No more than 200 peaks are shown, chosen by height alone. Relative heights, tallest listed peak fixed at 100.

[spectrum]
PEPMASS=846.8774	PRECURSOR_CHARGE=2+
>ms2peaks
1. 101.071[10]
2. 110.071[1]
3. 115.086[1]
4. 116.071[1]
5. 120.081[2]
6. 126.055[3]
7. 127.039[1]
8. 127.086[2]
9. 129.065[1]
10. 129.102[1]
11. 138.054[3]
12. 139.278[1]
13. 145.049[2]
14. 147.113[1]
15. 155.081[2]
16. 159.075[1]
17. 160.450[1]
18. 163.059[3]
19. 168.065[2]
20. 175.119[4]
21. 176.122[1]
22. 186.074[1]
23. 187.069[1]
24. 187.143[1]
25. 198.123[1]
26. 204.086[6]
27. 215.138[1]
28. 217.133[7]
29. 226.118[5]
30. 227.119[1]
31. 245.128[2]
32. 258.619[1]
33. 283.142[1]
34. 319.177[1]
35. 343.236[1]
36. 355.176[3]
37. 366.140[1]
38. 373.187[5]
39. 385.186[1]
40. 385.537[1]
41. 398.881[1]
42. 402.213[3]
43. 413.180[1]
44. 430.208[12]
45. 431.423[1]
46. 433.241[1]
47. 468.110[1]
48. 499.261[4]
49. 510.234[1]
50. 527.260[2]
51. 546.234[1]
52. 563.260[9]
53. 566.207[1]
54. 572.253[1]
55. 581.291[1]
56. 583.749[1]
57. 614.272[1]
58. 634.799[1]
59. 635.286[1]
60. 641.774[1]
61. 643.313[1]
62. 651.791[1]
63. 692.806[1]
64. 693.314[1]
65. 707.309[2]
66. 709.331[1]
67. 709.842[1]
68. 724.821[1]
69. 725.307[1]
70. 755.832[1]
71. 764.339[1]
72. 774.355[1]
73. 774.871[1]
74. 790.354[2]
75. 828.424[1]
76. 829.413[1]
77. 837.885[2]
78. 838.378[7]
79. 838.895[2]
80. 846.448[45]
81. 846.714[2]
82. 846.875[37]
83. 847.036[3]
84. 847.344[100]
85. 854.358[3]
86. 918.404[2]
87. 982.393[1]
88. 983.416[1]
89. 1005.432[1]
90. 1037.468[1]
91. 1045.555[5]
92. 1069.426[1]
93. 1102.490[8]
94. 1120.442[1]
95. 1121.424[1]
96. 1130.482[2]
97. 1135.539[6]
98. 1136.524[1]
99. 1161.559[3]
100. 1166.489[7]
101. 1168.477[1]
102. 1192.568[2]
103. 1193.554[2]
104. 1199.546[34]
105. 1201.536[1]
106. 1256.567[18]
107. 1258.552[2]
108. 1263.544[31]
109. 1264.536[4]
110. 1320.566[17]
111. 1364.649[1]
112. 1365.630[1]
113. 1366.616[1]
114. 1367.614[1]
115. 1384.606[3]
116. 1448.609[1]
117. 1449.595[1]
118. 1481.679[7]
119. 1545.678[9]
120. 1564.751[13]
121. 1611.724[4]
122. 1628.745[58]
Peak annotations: y1 175.119 | y5 563.260 | y7 707.309 | y11 1166.489 | y11++ 583.749 | y12 1263.544 | y13 1320.566 | y14 1448.609 | y14++ 724.821 | y15 1545.678 | b2 245.128 | b3 373.187 | b4 430.208 | b5 527.260 | b11 1130.482 | y5-CH4SO 499.261 | y5-NH3 546.234 | y7-CH4SO 643.313 | y8-CH4SO 790.354 | y9-CH4SO 918.404 | y12-CH4SO 1199.546 | y13-CH4SO 1256.567 | y15-CH4SO 1481.679 | y15-H2O++ 764.339 | b3-H2O 355.176 | b4-NH3 413.180 | b5-NH3 510.234 | a2 217.133 | a4 402.213 | a11 1102.490 | p++ 846.875 | imm(Q) 101.071 | imm(F) 120.081 | y1 iso1 176.122
Top candidate: FPQGPPSQM[+15.9949]GSPM[+15.9949]GSR [0.99]
Modified residues: oxidation on M9 and oxidation on M13; Chemical formula: C70H109N21O24S2; Calculated mass: 1691.7396 Da; Precursor mass error: +0.4 ppm; Explained intensity: 42%; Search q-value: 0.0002; Protein match: Paraspeckle component 1 (PSPC1, Q8WXF1); Residues: 467-482; Observed mass: 1691.740 Da; Residues the ladder does not order: P6-M9, G10-S11, P12-S15

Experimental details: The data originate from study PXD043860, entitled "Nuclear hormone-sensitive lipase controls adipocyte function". Organism of origin: Homo sapiens. Cleavage enzyme: trypsin. Acquired on Q Exactive. Note that fragments of known charge are reported as if singly charged.